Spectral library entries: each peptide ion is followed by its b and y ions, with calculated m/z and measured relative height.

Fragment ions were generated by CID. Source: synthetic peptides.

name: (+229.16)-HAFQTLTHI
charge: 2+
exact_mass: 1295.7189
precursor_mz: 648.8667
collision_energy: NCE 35
m_z: [269.16,356.70,367.23,370.21,407.72,438.27,464.27,483.29,514.79,583.32,584.34,585.33,712.40,713.39,814.44,859.47,927.52,930.50,1028.57]
height: [29,3,6,16,9,5,4,6,8,100,16,14,2,13,11,4,45,8,59]
assignment: ["y_2+","y_6++","b_1+","y_3+","b_5++","b_2+","b_6++","y_4+","b_7++","b_8++","y_5+","b_3+","y_6+","b_4+","b_5+","y_7+","b_6+","y_8+","b_7+"]

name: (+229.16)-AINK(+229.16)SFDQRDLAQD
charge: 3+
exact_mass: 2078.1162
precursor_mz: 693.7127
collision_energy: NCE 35
m_z: [301.21,414.29,443.30,486.82,528.33,560.35,597.77,617.86,681.89,776.40,817.46,833.42,845.41,874.00,889.97,909.52,960.44]
height: [2,1,3,2,1,4,2,100,2,1,5,2,25,2,3,6,5]
assignment: ["b_1+","b_2+","b_4++","b_5++","b_3+","b_6++","y_10++","b_7++","b_8++","y_11++","b_10++","y_12++","y_7+","b_11++","y_13++","b_12++","y_8+"]

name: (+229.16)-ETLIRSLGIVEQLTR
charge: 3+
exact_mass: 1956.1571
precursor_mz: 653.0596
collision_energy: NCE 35
m_z: [259.16,276.17,359.21,373.21,389.25,421.77,429.76,460.26,465.28,514.81,517.31,521.83,550.34,573.34,606.88,636.38,646.35,656.41,686.43,692.92,720.93,745.42,749.46,784.96,799.98,841.51,842.53,858.50,892.03,915.53,929.56,1028.61,1099.67,1115.64,1212.75,1311.82]
height: [4,3,10,2,3,24,1,9,14,2,48,8,16,30,40,10,14,9,19,40,100,39,8,99,49,62,9,28,54,43,1,11,1,20,3,1]
assignment: ["y_4++","y_2+","b_1+","y_6++","y_3+","b_5++","y_7++","b_2+","b_6++","y_9++","y_4+","b_7++","b_8++","b_3+","b_9++","y_11++","y_5+","b_10++","b_4+","y_12++","b_11++","y_6+","y_13++","b_12++","y_14++","b_13++","b_5+","y_7+","b_14++","y_8+","b_6+","y_9+","b_8+","y_10+","b_9+","b_10+"]

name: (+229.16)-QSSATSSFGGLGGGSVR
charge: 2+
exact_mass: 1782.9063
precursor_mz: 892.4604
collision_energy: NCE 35
m_z: [358.23,418.24,445.26,475.26,497.26,532.28,591.30,603.33,626.82,645.37,702.39,704.38,713.85,759.41,791.41,878.44,906.48,993.51,1025.51,1080.54,1082.53,1139.55,1181.59,1252.64,1309.66,1339.66,1366.68,1423.70,1426.69,1510.73,1609.80]
height: [38,4,24,8,4,50,4,30,2,8,14,30,6,36,32,20,26,36,18,50,20,30,60,76,18,44,12,10,100,14,24]
assignment: ["b_1+","y_4+","b_2+","y_5+","y_11++","y_6+","y_13++","b_4+","y_14++","y_7+","y_8+","b_5+","y_16++","y_9+","b_6+","b_7+","y_10+","y_11+","b_8+","y_12+","b_9+","b_10+","y_13+","b_11+","b_12+","y_15+","b_13+","b_14+","y_16+","b_15+","b_16+"]

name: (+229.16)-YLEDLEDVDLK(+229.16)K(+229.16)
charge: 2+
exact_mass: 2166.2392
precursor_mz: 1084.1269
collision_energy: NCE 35
m_z: [376.28,393.23,506.32,588.37,635.36,652.89,709.44,733.53,750.39,766.95,831.47,846.62,863.47,888.01,896.49,961.64,992.51,1060.71,1107.54,1175.74,1206.61,1304.78,1321.64,1417.87,1434.72,1532.89,1661.94,1775.02,1791.98]
height: [9,9,9,3,16,4,22,14,68,6,2,100,12,7,16,19,21,53,56,19,12,14,73,46,7,15,6,8,9]
assignment: ["y_1+","b_1+","b_2+","y_6++","b_3+","y_7++","y_8++","y_2+","b_4+","y_9++","y_10++","y_3+","b_5+","y_11++","b_11++","y_4+","b_6+","y_5+","b_7+","y_6+","b_8+","y_7+","b_9+","y_8+","b_10+","y_9+","y_10+","y_11+","b_11+"]

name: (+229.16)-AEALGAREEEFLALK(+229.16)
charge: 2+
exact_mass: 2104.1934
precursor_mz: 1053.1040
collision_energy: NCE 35
m_z: [301.21,376.28,430.25,489.36,501.29,514.29,560.40,578.81,614.37,643.33,671.39,673.48,682.39,716.87,717.91,742.43,746.42,773.41,802.96,808.93,820.55,838.48,865.47,898.53,903.00,949.59,1027.57,1078.63,1156.62,1207.68,1285.66,1363.78,1432.73,1434.82,1491.84,1545.81,1604.92,1616.85,1675.96,1729.93,1805.00]
height: [2,37,15,25,14,1,31,3,13,4,10,13,3,12,4,10,6,17,6,45,43,100,16,12,9,30,16,12,33,15,36,5,15,5,12,22,5,28,7,31,3]
assignment: ["b_1+","y_1+","b_2+","y_2+","b_3+","b_8++","y_3+","b_9++","b_4+","b_10++","b_5+","y_4+","y_9++","b_11++","y_10++","b_6+","y_11++","b_12++","y_12++","b_13++","y_5+","y_13++","b_14++","b_7+","y_14++","y_6+","b_8+","y_7+","b_9+","y_8+","b_10+","y_9+","b_11+","y_10+","y_11+","b_12+","y_12+","b_13+","y_13+","b_14+","y_14+"]

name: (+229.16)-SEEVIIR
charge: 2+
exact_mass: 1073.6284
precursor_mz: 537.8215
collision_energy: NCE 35
m_z: [175.12,288.20,315.20,317.20,379.72,401.29,446.24,500.36,575.29,629.40,674.36,758.44,787.44,900.52]
height: [32,12,1,6,1,6,21,48,47,22,65,10,100,67]
assignment: ["y_1+","y_2+","y_5++","b_1+","y_6++","y_3+","b_2+","y_4+","b_3+","y_5+","b_4+","y_6+","b_5+","b_6+"]

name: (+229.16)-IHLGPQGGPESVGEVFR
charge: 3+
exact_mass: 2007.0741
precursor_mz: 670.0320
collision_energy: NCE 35
m_z: [297.20,322.19,325.71,343.25,353.70,374.24,397.21,421.26,438.27,466.78,480.31,495.29,510.26,538.77,543.82,550.30,593.40,607.32,608.34,631.31,650.42,651.85,679.84,701.39,706.39,708.35,729.90,747.47,764.89,793.42,794.42,833.42,843.95,875.53,917.49,922.46,932.55,989.57,1019.52,1076.54,1133.56,1261.62,1358.67,1415.69]
height: [2,7,15,14,2,6,2,17,73,59,70,100,42,3,8,8,44,75,71,2,91,50,26,15,28,32,12,4,25,44,49,11,18,12,12,11,8,27,58,29,53,4,2,1]
assignment: ["b_3++","y_2+","b_4++","b_1+","y_6++","b_5++","y_7++","y_3+","b_6++","b_7++","b_2+","b_8++","y_9++","y_10++","b_9++","y_4+","b_3+","y_5+","b_10++","y_12++","b_4+","b_11++","y_13++","b_12++","y_6+","y_14++","b_13++","b_5+","y_15++","y_7+","b_14++","y_16++","b_15++","b_6+","b_16++","y_8+","b_7+","b_8+","y_9+","y_10+","y_11+","y_12+","y_13+","y_14+"]

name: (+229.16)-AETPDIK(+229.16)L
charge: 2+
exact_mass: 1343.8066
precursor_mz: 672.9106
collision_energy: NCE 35
m_z: [301.21,359.24,407.77,430.25,458.29,489.36,522.81,531.30,602.44,607.36,628.35,717.47,743.38,814.52,856.46,915.57,1044.61]
height: [17,2,4,40,1,17,97,37,100,49,10,6,89,46,7,27,15]
assignment: ["b_1+","y_4++","y_5++","b_2+","y_6++","y_2+","y_7++","b_3+","y_3+","b_7++","b_4+","y_4+","b_5+","y_5+","b_6+","y_6+","y_7+"]

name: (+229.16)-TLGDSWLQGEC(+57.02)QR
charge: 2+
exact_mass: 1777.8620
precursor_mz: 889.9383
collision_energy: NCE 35
m_z: [303.18,331.22,444.30,445.71,463.21,501.32,592.25,616.35,649.27,668.29,703.38,777.33,1002.55,1076.49,1130.60,1163.53,1187.63,1278.55,1316.67,1335.57,1448.66,1604.76]
height: [3,6,7,4,10,7,1,90,16,1,13,12,18,11,21,100,4,5,21,20,13,4]
assignment: ["y_2+","b_1+","b_2+","y_7++","y_3+","b_3+","y_4+","b_4+","y_5+","y_11++","b_5+","y_6+","b_7+","y_8+","b_8+","y_9+","b_9+","y_10+","b_10+","y_11+","y_12+","b_12+"]